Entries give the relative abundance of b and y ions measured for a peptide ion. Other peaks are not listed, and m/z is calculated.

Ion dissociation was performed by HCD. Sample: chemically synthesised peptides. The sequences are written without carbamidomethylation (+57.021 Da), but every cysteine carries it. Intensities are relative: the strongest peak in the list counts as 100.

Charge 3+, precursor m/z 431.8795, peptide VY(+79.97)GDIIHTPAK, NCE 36
147.113 60 y1
218.150 35 y2
277.158 19 y5 2+
315.203 87 y3
333.700 2 y6 2+
343.105 48 b2
390.242 4 y7 2+
400.127 11 b3
416.250 32 y4
439.694 13 b7 2+
476.267 2 y9 2+
490.218 5 b8 2+
515.154 100 b4
553.309 12 y5
597.781 2 y10 2+
628.238 24 b5
666.393 11 y6
741.322 11 b6
779.477 2 y7
878.381 2 b7
951.526 1 y9

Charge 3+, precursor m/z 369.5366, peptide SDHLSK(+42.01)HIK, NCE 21
147.113 19 y1
199.132 12 y3 2+
203.066 19 b2
260.197 19 y2
270.624 1 b5 2+
284.184 2 y4 2+
327.700 14 y5 2+
340.125 15 b3
384.242 24 y6 2+
397.256 13 y3
424.206 31 b7 2+
452.772 100 y7 2+
453.209 5 b4
480.749 9 b8 2+
510.285 33 y8 2+
567.361 5 y4
654.393 19 y5
710.347 3 b6
767.477 9 y6
847.406 2 b7

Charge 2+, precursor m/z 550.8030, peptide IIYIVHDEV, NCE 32
118.086 7 y1
227.175 53 b2
390.239 11 b3
499.215 95 y4
598.283 47 y5
711.367 20 y6
874.430 100 y7
983.520 3 b8
987.515 17 y8

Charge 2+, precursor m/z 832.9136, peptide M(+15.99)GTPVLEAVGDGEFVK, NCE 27
147.113 4 y1
205.064 89 b2
246.181 3 y2
306.112 48 b3
393.250 7 y3
502.233 10 b5
522.292 2 y4
579.314 16 y5
615.317 5 b6
680.361 38 y13 2+
694.341 5 y6
730.885 4 y14 2+
744.360 3 b7
751.362 33 y7
815.397 5 b8
850.430 19 y8
914.465 3 b9
921.468 28 y9
1050.510 35 y10
1163.594 50 y11
1262.663 7 y12
1359.715 100 y13
1460.763 1 y14
1517.785 2 y15

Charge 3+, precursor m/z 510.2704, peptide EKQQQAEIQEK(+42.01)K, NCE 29
147.113 15 y1
258.145 3 b2
287.663 10 y4 2+
317.218 43 y2
344.205 25 y5 2+
357.182 3 b6 2+
386.203 8 b3
421.704 2 b7 2+
444.245 10 y7 2+
446.261 51 y3
478.246 3 b8 2+
514.262 10 b4
574.320 99 y4
642.321 3 b5
687.404 100 y5
700.381 7 y11 2+
713.358 10 b6
816.446 60 y6
842.400 22 b7
887.483 26 y7

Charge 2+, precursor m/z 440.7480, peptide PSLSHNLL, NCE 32
132.102 5 y1
185.092 14 b2
245.186 5 y2
261.637 21 b5 2+
318.659 100 b6 2+
375.201 6 b7 2+
385.208 3 b4
496.288 7 y4
522.267 20 b5
583.320 7 y5
636.310 16 b6
696.404 4 y6
749.394 3 b7
783.436 17 y7

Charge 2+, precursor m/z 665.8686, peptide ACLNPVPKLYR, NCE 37
175.119 12 y1
232.075 78 b2
338.182 6 y2
338.711 8 y5 2+
345.159 11 b3
436.771 4 y7 2+
451.266 6 y3
459.202 4 b4
493.793 3 y8 2+
556.255 2 b5
579.361 3 y4
676.414 68 y5
775.482 8 y6
872.535 100 y7
986.578 32 y8
1099.662 17 y9

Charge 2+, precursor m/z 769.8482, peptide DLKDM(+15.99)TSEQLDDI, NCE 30
132.102 44 y1
229.118 63 b2
247.129 100 y2
362.156 25 y3
475.240 15 y4
532.732 20 b9 2+
603.298 14 y5
619.276 30 b5
720.323 42 b6
807.355 27 b7
936.398 34 b8
1064.456 88 b9
1177.541 31 b10
1292.568 36 b11
1407.594 23 b12

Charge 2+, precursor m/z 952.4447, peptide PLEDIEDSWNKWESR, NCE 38
175.119 16 y1
211.144 68 b2
262.151 53 y2
340.187 33 b3
391.194 22 y3
455.214 100 b4
546.765 3 y8 2+
568.298 7 b5
577.273 35 y4
604.278 3 y9 2+
668.799 2 y10 2+
697.340 4 b6
705.368 20 y5
725.341 4 y11 2+
782.855 2 y12 2+
812.367 5 b7
819.411 25 y6
847.376 4 y13 2+
899.399 2 b8
903.918 3 y14 2+
1005.490 21 y7
1092.522 74 y8
1207.549 43 y9
1336.592 51 y10
1449.676 21 y11
1564.703 17 y12
1693.745 15 y13
1806.829 4 y14

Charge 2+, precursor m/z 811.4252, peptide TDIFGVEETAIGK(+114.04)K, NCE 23
147.113 12 y1
217.082 12 b2
330.166 55 b3
389.251 8 y2
446.272 47 y3
477.234 19 b4
534.256 16 b5
544.801 1 y9 2+
559.356 18 y4
573.312 6 y10 2+
630.393 16 y5
633.324 31 b6
646.846 70 y11 2+
703.388 49 y12 2+
731.441 26 y6
760.901 5 y13 2+
762.367 12 b7
860.484 30 y7
891.409 9 b8
989.526 100 y8
992.457 6 b9
1063.494 7 b10
1088.595 22 y9
1145.616 84 y10
1176.578 12 b11
1233.600 2 b12
1292.684 39 y11
1405.769 2 y12
1475.738 5 b13

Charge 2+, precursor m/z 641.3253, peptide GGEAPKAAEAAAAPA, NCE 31
187.108 100 y2
244.093 2 b3
258.145 7 y3
315.130 2 b4
406.201 1 b9 2+
441.719 14 b10 2+
477.238 18 b11 2+
512.757 4 b12 2+
611.315 3 b7
682.352 3 b8
811.394 3 b9
882.432 8 b10
953.469 8 b11
1024.506 8 b12
1095.543 26 b13